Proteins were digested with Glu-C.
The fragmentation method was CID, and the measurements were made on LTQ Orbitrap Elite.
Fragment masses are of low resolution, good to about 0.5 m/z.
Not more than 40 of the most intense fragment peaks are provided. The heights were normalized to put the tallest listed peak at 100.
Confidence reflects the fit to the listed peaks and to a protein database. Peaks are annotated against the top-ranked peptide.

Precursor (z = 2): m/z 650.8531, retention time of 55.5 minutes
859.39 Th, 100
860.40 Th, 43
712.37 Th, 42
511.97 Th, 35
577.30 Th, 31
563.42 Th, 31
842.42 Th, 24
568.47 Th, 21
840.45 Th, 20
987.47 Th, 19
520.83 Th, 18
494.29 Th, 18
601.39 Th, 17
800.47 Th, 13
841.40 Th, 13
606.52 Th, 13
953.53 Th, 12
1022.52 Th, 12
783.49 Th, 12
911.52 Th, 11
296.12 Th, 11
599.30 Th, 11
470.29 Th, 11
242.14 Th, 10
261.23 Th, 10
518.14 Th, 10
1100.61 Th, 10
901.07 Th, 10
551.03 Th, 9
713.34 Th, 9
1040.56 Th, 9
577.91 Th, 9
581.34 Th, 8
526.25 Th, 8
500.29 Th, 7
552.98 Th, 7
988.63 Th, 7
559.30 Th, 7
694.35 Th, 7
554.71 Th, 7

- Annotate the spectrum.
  {"y7": 859.39, "y7 13C": 860.40, "b9-H2O^2": 511.97, "b10^2": 577.30, "y7-NH3": 842.42, "y8": 987.47, "b9^2": 520.83, "y8^2": 494.29, "y10^2": 601.39, "b9-H2O": 1022.52, "b7": 783.49, "b8": 911.52, "b3-H2O": 296.12, "y2": 261.23, "y4": 518.14, "y9": 1100.61, "y9^2": 551.03, "b9": 1040.56, "y4-H2O": 500.29, "y8 13C": 988.63}

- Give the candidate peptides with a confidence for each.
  {"VTIKPDEKELE": "99%"}

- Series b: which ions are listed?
  b7, b8, b9 and b10.

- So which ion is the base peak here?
  Ion: y7. m/z: 859.39. Corresponds to the last 7 residues (PDEKELE), charge 1+.

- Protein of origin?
  Elongation factor 2 (eft201, O14460), residues 305 to 315.

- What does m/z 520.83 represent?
  Ion: b9^2. m/z: 520.83. Corresponds to the first 9 residues (VTIKPDEKE), charge 2+.